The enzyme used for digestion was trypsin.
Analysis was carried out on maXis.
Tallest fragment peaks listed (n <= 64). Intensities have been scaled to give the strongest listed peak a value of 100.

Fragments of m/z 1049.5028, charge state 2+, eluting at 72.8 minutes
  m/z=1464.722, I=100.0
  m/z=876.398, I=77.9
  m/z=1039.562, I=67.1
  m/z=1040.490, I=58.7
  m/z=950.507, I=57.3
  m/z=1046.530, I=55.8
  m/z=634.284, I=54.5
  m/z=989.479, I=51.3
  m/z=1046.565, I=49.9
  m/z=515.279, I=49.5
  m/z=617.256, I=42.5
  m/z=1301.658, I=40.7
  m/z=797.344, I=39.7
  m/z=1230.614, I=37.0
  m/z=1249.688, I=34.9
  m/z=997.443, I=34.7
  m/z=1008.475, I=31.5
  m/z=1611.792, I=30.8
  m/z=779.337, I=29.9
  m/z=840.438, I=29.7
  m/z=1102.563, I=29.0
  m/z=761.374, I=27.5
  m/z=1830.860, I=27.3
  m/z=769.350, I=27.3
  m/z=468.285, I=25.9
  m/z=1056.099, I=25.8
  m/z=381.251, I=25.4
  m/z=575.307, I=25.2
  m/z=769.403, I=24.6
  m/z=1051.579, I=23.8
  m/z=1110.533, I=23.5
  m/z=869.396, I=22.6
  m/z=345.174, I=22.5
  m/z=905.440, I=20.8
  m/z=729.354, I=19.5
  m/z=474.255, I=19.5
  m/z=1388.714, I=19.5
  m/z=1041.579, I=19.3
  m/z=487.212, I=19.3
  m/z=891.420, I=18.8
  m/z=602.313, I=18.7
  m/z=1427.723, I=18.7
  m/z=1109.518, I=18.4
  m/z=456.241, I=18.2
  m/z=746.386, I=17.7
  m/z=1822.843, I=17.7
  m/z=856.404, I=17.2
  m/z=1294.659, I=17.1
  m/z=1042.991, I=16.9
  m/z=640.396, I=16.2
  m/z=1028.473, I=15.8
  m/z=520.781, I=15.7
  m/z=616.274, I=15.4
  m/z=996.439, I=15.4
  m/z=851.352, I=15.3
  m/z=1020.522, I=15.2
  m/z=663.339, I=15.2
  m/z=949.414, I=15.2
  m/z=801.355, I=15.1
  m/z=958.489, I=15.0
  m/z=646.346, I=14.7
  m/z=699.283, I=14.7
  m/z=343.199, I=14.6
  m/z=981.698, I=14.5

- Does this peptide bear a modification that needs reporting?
  No reportable modification.

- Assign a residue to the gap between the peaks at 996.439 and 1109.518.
  With a residue mass of 113.084, leucine or isoleucine (L/I) matches the gap of 113.079.

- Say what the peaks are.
  y5 = 575.307, y6 +A = 646.346, y7 +D = 761.374, y8 +D = 876.398, y9 +I = 989.479, y10 +L = 1102.563, y11 +Q = 1230.614, y12 +A = 1301.658, y13 +Y = 1464.722, y14 +F = 1611.792, b5 = 487.212, b6 +F = 634.284, b7 +Y = 797.344, b9 +AQ = 996.439, b10 +L = 1109.518, b17 = 1822.843, b6-H2O = 616.274, b6-NH3 = 617.256, b7-H2O = 779.337, b8-NH3 = 851.352, a7 = 769.350, precursor-H2O^2+ = 1040.490

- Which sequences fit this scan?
  TGDVNFYAQLIDDAEGLEK
Certainty: firm, 99%
Also possible: -

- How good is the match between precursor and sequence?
  Compared with the calculated m/z (1049.5024), the error amounts to +0.4 ppm.